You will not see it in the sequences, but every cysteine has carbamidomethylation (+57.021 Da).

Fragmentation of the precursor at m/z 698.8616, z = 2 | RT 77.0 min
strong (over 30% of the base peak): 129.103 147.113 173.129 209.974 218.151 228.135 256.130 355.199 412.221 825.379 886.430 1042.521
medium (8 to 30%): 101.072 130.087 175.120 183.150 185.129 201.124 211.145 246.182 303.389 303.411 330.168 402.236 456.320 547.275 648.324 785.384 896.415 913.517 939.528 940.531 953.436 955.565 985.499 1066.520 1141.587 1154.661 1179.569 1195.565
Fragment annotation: y1 +K 147.113, y2 +A 218.151, y5 +EAE 547.275, y6 +T 648.324, y7 +H 785.384, y8 +T 886.430, y9 +V 985.499, y10 +G 1042.521, y11 +V 1141.587, b2 +[+27.9949]-NL 256.130, b3 +V 355.199, b4 +G 412.221, b11 1179.569, y1-H2O 129.103, y1-NH3 130.087, y2-NH3 201.124, y3-NH3 330.168, a2 228.135
Best candidate: [+27.9949]-NLVGVTHTEAEAK
Est. probability: 0.90
Next best: none
PTMs: formylation on the N-terminus
Precursor error: +6.6 ppm
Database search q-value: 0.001
Measured neutral mass: 1395.709 Da

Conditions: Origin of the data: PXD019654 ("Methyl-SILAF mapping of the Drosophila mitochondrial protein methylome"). The sample comes from Drosophila melanogaster. enzyme=trypsin. Fragmentation mode: HCD.